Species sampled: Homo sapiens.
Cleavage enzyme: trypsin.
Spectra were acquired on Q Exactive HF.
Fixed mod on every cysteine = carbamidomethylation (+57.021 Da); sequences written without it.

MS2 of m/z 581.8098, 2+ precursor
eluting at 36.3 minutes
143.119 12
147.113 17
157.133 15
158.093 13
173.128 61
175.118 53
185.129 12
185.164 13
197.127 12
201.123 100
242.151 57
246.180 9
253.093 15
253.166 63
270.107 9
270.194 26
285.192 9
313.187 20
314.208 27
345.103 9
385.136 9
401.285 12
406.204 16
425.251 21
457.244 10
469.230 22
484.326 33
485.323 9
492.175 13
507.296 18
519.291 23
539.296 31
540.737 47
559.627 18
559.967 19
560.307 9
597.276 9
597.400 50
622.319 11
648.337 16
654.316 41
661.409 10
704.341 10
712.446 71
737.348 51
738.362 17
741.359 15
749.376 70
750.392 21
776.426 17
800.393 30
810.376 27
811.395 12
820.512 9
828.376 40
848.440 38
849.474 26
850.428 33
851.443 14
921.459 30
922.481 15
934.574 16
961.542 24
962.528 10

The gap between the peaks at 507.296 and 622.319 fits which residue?
Subtraction gives 115.023, which matches the residue mass of aspartate (D) (115.027).

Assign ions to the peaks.
147.113: y1+, 246.180: y2+, 507.296: y4+, 622.319: y5+, 737.348: y6+, 850.428: y7+, 921.459: y8+, 242.151: b3+, 313.187: b4+, 285.192: a4+

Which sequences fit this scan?
AGIALN[Deamidated]DNFVK, probability 98%

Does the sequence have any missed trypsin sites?
No site was missed.